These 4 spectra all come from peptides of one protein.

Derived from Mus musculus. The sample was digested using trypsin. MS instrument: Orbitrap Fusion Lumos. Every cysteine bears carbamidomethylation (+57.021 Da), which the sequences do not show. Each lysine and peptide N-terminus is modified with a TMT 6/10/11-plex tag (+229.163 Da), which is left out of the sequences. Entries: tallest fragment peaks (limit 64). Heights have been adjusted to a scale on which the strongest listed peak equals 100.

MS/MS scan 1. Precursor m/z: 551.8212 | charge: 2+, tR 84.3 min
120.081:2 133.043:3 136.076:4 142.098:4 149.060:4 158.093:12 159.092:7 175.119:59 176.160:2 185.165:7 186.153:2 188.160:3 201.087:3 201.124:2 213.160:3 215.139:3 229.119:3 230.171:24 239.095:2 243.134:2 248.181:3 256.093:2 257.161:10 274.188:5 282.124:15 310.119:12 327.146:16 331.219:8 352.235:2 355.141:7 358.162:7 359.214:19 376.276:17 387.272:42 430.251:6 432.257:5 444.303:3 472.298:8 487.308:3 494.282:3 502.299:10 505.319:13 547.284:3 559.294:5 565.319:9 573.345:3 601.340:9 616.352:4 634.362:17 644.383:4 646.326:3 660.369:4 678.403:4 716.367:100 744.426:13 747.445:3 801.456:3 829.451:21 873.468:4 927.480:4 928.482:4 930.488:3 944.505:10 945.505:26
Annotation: y1 +R at 175.119; y2 +V at 274.188; y3 +L at 387.272; y4 +D at 502.299; y6 +LE at 744.426; b1 +E at 359.214; b2 +L at 472.298; b3 +E at 601.340; b4 +D at 716.367; b5 +L at 829.451; y1-17 at 158.093; y2-17 at 257.161; a1 at 331.219; a2 at 444.303; a3 at 573.345; a5 at 801.456; internal LV-28 at 185.165; internal DL-28 at 201.124; internal LV at 213.160; internal LE-28 at 215.139; internal DL at 229.119; internal LE at 243.134; internal LED at 358.162; cleaved tag at 230.171
Putative IDs:
  ELEDLVR (prob. 0.99)

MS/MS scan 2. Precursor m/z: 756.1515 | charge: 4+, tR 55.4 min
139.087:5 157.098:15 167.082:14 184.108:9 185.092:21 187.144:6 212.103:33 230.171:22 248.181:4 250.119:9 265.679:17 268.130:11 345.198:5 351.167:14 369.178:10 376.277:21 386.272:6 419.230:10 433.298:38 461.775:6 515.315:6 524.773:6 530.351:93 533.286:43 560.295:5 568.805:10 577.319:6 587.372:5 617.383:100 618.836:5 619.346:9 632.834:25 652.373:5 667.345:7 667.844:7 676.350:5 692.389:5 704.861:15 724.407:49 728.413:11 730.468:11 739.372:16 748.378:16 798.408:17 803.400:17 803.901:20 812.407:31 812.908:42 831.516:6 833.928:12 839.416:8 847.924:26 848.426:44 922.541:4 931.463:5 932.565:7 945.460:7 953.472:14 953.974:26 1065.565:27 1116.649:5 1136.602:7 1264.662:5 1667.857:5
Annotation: y1 +K at 376.277; y2 +G at 433.298; y3 +P at 530.351; y3^2+ at 265.679; y4 +S at 617.383; y5 +I at 730.468; y6 +T at 831.516; y7 +T at 932.565; y9 +PS at 1116.649; b1 +R at 386.272; b2 +E at 515.315; b3 +H at 652.373; b5^2+ +AN at 419.230; b7 +ID at 1065.565; b7^2+ at 533.286; b8 +A at 1136.602; b8^2+ at 568.805; b9 +Q at 1264.662; b9^2+ at 632.834; b10^2+ +S at 676.350; b11^2+ +G at 704.861; b12^2+ +S at 748.378; b13^2+ +Q at 812.407; b14^2+ +A at 847.924; b16^2+ +PN at 953.472; b7-17^2+ at 524.773; b8-17^2+ at 560.295; b10-18^2+ at 667.345; b12-18^2+ at 739.372; b13-18^2+ at 803.400; b13-17^2+ at 803.901; b14-17^2+ at 839.416; internal PS-28 at 157.098; internal PS-18 at 167.082; internal PN-28 at 184.108; internal PS at 185.092; internal PN at 212.103; cleaved tag at 230.171; b10-18^2+ isotope at 667.844; b13^2+ isotope at 812.908; b14^2+ isotope at 848.426; b16^2+ isotope at 953.974
Putative IDs:
  REHANIDAQSGSQAPNPSTTISPGK (prob. 0.99)

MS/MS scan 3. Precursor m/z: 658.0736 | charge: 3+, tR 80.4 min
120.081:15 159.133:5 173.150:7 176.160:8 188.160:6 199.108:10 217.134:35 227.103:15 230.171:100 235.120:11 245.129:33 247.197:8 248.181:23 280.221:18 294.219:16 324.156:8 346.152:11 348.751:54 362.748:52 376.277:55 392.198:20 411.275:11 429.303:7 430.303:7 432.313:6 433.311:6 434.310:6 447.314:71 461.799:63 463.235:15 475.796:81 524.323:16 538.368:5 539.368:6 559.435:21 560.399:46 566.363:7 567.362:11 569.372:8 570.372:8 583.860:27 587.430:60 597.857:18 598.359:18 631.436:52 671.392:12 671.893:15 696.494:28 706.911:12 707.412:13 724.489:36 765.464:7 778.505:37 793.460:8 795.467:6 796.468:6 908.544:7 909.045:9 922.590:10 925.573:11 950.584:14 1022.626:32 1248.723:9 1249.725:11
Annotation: y1 +K at 376.277; y2 +A at 447.314; y3 +L at 560.399; y4 +A at 631.436; y5 +F at 778.505; y6 +F at 925.573; y7 +P at 1022.626; y9 +PE at 1248.723; b1 +K at 587.430; b1^2+ at 294.219; b2 +H at 724.489; b2^2+ at 362.748; b3^2+ +P at 411.275; b4 +E at 950.584; b4^2+ at 475.796; b5^2+ +P at 524.323; b6^2+ +F at 597.857; b7^2+ +F at 671.392; b8^2+ +A at 706.911; y2-18 at 429.303; y6-17 at 908.544; a1 at 559.435; a2 at 696.494; a4 at 922.590; internal PE-28 at 199.108; internal PF-28 at 217.134; internal PE at 227.103; internal HP at 235.120; internal PF at 245.129; internal PEP at 324.156; internal PFF at 392.198; internal PFFA at 463.235; imm(F) at 120.081; cleaved tag at 230.171; b6^2+ isotope at 598.359; b7^2+ isotope at 671.893; b8^2+ isotope at 707.412; y9 isotope at 1249.725
Putative IDs:
  KHPEPFFALAK (prob. 0.99)

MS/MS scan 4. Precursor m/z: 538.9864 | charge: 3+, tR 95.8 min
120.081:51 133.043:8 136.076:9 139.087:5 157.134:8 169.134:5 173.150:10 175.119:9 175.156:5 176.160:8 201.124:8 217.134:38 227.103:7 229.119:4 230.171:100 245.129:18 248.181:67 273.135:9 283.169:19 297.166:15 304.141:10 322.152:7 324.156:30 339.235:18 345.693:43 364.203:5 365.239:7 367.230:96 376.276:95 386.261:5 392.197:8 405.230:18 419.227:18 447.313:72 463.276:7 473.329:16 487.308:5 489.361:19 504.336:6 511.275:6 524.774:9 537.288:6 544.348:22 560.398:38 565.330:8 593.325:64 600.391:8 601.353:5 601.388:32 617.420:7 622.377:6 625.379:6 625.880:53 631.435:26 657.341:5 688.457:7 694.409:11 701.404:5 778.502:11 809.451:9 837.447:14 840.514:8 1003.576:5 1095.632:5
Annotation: y1 +K at 376.276; y2 +A at 447.313; y3 +L at 560.398; y4 +A at 631.435; y5 +F at 778.502; b1 +H at 367.230; b3 +PE at 593.325; b3^2+ at 297.166; b4^2+ +P at 345.693; b5 +F at 837.447; b5^2+ at 419.227; a1 at 339.235; a3 at 565.330; a5 at 809.451; internal PF-28 at 217.134; internal PE at 227.103; internal PF at 245.129; internal PEP at 324.156; internal PFF at 392.197; imm(F) at 120.081; cleaved tag at 230.171
Putative IDs:
  HPEPFFALAK (prob. 0.99)

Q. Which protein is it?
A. NAD-dependent protein deacetylase sirtuin-2 (Sirt2, Q8VDQ8).

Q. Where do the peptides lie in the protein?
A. KHPEPFFALAK (126-136), HPEPFFALAK (127-136), ELEDLVR (340-346), REHANIDAQSGSQAPNPSTTISPGK (347-371).

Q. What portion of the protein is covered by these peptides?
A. 11% coverage, from 43 of 389 residues.